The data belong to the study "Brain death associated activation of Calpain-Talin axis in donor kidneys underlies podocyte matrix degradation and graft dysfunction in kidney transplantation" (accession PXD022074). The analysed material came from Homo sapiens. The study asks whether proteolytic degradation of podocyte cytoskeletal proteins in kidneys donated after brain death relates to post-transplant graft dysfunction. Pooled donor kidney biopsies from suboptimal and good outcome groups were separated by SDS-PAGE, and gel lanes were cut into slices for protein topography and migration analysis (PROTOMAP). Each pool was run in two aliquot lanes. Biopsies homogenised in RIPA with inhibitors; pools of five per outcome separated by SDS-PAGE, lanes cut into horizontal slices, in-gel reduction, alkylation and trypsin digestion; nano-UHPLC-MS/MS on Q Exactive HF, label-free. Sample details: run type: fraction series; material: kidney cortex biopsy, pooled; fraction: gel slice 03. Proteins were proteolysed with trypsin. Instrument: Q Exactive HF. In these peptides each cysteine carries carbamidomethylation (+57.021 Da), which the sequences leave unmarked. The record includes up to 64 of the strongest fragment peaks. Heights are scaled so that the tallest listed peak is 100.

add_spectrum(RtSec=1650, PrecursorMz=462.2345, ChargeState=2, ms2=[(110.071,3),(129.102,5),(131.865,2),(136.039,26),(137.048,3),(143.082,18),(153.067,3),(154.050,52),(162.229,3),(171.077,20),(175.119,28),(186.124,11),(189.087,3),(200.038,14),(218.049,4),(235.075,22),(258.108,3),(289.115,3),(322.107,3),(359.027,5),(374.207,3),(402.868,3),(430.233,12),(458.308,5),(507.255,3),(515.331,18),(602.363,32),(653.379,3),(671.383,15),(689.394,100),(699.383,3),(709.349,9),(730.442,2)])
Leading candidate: SM[Oxidation]SSGGILR (confidence 0.99)
Mods: oxidation on M2
Molecular formula: C36H66N12O14S
Calculated monoisotopic mass: 922.4542 Da
Matched intensity: 60%
Measured neutral mass: 922.454 Da
Peak assignments: {"175.12": "y1", "458.31": "y4", "515.33": "y5", "602.36": "y6", "689.39": "y7", "235.08": "b2", "322.11": "b3", "671.38": "y7-H2O", "171.08": "b2-CH4SO", "258.11": "b3-CH4SO", "430.23": "parent-CH4SO²⁺", "289.12": "SSGG internal"}